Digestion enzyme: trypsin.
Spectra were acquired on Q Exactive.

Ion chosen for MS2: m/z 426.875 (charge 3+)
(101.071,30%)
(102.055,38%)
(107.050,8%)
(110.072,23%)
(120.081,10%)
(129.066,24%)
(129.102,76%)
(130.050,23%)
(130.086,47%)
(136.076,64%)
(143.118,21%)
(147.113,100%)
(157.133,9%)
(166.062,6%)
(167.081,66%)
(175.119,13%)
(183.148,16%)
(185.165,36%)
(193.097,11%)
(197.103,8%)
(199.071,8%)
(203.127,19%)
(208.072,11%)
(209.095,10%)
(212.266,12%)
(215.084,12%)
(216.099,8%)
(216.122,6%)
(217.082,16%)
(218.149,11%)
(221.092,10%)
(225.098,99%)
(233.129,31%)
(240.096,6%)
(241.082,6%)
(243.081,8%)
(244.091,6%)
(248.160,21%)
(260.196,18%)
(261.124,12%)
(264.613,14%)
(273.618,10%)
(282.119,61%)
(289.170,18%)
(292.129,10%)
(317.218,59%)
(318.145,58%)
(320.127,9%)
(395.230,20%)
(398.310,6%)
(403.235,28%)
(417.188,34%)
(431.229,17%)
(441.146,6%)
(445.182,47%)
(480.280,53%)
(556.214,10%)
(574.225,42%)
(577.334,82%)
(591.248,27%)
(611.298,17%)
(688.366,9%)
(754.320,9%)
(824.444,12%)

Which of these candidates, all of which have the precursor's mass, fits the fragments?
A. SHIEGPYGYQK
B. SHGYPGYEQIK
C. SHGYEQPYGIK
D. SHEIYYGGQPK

Answer: C, SHGYEQPYGIK. b and y ions that find a matching peak: 2 for A, 5 for B, 10 for C and 2 for D.

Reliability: high, 99%
Fragment annotation: 101.07 immonium Q, 102.06 immonium E, 110.07 immonium H, 129.10 y1-H2O, 130.09 y1-NH3, 136.08 immonium Y, 147.11 y1, 193.10 int. GY-CO, 197.10 a2, 221.09 int. GY, 225.10 b2, 233.13 int. PY-CO, 260.20 y2, 261.12 int. PY, 282.12 b3, 289.17 y5^2, 317.22 y3, 318.15 int. PYG, 417.19 a4, 431.23 int. PYGI, 445.18 b4, 480.28 y4, 556.21 b5-H2O, 574.23 b5, 577.33 y5, 688.37 y6-NH3